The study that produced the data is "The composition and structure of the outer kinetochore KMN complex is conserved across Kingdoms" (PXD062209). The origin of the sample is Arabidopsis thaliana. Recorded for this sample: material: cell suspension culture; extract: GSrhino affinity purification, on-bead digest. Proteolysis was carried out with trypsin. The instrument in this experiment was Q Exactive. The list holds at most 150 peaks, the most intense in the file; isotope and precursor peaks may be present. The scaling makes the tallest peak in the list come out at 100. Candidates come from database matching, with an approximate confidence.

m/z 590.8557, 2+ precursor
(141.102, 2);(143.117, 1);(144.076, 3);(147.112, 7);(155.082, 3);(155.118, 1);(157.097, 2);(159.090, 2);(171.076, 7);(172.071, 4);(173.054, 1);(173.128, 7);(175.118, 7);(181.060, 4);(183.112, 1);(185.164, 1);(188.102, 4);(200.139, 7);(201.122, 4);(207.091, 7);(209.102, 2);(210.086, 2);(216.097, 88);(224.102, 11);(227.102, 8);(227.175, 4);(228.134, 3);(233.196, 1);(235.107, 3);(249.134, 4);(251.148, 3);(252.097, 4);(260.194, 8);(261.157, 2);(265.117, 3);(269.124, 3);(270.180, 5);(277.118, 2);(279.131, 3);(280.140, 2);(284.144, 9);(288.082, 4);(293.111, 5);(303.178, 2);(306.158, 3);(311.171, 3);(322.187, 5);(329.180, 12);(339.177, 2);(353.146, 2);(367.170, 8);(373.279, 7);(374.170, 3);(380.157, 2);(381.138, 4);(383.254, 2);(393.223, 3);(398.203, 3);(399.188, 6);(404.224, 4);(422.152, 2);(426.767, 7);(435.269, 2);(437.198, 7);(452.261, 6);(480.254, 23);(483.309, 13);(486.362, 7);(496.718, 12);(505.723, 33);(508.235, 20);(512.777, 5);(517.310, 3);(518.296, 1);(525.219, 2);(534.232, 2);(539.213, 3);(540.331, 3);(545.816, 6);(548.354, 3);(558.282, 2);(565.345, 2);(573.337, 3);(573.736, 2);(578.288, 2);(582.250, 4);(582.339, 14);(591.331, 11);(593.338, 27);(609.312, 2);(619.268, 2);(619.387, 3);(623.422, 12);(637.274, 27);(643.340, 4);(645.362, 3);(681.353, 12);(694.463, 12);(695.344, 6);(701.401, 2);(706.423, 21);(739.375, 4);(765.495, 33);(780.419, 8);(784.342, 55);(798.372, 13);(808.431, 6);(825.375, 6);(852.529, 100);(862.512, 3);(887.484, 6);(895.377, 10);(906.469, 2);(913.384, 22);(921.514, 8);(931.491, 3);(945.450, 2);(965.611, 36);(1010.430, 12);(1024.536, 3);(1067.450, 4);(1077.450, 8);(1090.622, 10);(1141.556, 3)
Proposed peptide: TNISAAHILLK, 0.99
Chemical formula: C53H93N15O15
Theoretical neutral mass: 1179.6976 Da
Precursor mass error: -0.6 ppm
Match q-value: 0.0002
Residues the ladder does not order: none
Peak identities: 147.112 y1 | 260.194 y2 | 373.279 y3 | 486.362 y4 | 623.422 y5 | 694.463 y6 | 765.495 y7 | 383.254 y7^2 | 852.529 y8 | 426.767 y8^2 | 965.611 y9 | 483.309 y9^2 | 540.331 y10^2 | 216.097 b2 | 329.180 b3 | 558.282 b6 | 695.344 b7 | 808.431 b8 | 921.514 b9 | 311.171 b3-H2O | 398.203 b4-H2O | 399.188 b4-NH3 | 188.102 a2 | 582.339 parent-NH3^2 | 173.128 internal IS-CO | 183.112 internal IS-H2O | 200.139 internal NI-CO | 201.122 internal IS | 209.102 internal AH | 227.175 internal IL | 228.134 internal NI | 251.148 internal HI | 280.140 internal AAH | 322.187 internal AHI | 367.170 internal SAAH | 393.223 internal AAHI | 435.269 internal AHIL